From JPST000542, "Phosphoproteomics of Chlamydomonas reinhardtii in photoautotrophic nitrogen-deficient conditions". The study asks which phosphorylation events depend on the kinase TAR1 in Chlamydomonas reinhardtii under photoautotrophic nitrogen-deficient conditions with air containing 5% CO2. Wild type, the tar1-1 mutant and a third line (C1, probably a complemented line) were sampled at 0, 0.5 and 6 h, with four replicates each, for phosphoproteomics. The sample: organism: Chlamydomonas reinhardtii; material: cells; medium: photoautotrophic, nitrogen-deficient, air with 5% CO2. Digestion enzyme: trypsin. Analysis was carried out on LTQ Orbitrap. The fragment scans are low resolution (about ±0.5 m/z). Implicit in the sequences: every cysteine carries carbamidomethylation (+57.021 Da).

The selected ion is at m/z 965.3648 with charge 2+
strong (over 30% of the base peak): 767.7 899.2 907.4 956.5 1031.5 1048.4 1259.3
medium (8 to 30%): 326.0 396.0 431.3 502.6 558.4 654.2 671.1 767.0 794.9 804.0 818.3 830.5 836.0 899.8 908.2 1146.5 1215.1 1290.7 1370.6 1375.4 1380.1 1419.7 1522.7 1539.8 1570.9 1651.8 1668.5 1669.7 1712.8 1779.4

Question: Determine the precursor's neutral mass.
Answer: 1928.715 Da, where the mass equals 2 times (m/z − 1.00728).

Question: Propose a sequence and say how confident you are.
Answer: QAAAAEELDDS[Phospho]DNEEDK (prob. 99%)

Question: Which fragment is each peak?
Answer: b9 or y7-NH3 at 899.2 | precursor-H2O++ at 956.5 | y8 at 1031.5 | y10 at 1259.3 | y9-H3PO4 at 1048.4 | y9 at 1146.5 | y7-H3PO4 at 818.3 | b5-NH3 at 396.0 | b7-NH3 at 654.2 | y14++ at 830.5 | b15 at 1668.5 | y12-H3PO4 at 1419.7 | y13++ at 794.9 | b7 at 671.1 | y11-H3PO4 at 1290.7